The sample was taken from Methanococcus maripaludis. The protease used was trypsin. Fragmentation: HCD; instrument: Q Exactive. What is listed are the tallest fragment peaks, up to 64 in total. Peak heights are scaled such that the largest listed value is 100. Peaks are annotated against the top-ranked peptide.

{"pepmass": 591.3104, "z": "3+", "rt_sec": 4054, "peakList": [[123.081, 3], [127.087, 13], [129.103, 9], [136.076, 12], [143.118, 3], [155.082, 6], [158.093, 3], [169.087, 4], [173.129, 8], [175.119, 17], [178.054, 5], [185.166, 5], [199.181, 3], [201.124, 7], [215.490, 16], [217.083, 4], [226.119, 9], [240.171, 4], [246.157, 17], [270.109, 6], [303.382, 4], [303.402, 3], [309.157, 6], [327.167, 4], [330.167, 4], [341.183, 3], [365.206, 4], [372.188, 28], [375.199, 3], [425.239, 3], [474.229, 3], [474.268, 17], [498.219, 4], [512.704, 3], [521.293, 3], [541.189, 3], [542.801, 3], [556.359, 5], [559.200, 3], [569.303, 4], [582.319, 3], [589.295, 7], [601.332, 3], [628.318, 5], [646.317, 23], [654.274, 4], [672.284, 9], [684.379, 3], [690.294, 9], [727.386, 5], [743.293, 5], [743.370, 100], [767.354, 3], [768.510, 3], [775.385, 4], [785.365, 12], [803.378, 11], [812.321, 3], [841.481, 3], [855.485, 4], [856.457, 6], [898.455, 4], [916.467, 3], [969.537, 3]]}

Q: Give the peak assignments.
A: 127.09 [internal-PG-CO], 155.08 [internal-PG], 158.09 [y1-NH3], 173.13 [a2], 175.12 [y1], 201.12 [b2], 217.08 [internal-SE], 246.16 [y2], 270.11 [internal-PGD], 330.17 [b3], 372.19 [y7++], 375.20 [y3], 474.27 [y4], 498.22 [internal-PGDVE], 589.30 [y5], 646.32 [y6], 672.28 [b7-H2O], 690.29 [b7], 743.37 [y7], 775.39 [a8], 785.37 [b8-H2O], 803.38 [b8], 856.46 [y8], 898.46 [b9-H2O], 916.47 [b9], 969.54 [y9]

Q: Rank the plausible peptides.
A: LSEGSSEILIPGDVEAR
Certainty: confident, 99%

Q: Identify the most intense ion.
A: Peak m/z 743.370 -> y7: the last 7 residues (PGDVEAR), charge 1+.

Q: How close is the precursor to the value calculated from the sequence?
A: Theoretical m/z = 591.3073, thus error = +5.3 ppm.